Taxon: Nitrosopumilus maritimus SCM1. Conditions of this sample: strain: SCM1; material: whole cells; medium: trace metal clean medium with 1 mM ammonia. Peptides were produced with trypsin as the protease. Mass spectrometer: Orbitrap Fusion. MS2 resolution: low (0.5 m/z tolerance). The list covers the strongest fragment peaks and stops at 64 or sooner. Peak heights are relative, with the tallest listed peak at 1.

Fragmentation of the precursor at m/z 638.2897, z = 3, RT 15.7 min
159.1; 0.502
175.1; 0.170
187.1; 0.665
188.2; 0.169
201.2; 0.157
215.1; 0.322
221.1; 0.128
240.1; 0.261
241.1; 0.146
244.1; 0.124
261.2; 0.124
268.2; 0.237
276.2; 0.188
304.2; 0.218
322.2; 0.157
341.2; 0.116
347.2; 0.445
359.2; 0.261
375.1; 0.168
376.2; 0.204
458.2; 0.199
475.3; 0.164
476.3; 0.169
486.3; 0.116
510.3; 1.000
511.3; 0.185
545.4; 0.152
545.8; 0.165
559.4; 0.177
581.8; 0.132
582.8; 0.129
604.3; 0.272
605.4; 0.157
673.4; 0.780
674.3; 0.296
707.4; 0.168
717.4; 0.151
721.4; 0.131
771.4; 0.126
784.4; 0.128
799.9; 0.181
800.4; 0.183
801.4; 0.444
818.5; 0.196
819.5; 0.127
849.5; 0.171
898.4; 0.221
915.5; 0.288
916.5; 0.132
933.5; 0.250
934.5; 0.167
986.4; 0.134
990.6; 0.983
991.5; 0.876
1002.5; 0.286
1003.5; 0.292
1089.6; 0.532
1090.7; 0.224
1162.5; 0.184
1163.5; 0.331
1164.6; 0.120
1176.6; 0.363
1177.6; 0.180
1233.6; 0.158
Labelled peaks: 175.1 is y1, 276.2 is y2, 347.2 is y3, 510.3 is y4, 673.4 is y5, 801.4 is y6, 915.5 is y7, 1002.5 is y8, 1162.5 is y9, 581.8 is y9++, 1233.6 is y10, 159.1 is b2, 359.2 is b4, 376.2 is b8++, 898.4 is y7-NH3, 240.1 is b3-H2O, 341.2 is b4-H2O, 511.3 is y4 iso1, 674.3 is y5 iso1, 916.5 is y7 iso1
Match: ASVTGYTAC(cam)SNQYYATR
Certainty: 99%
PTMs: carbamidomethylation on C9
Mass error: +2.7 ppm
Matched intensity: 38%
Bonds covered: 12 of 16
Measured neutral mass: 1911.847 Da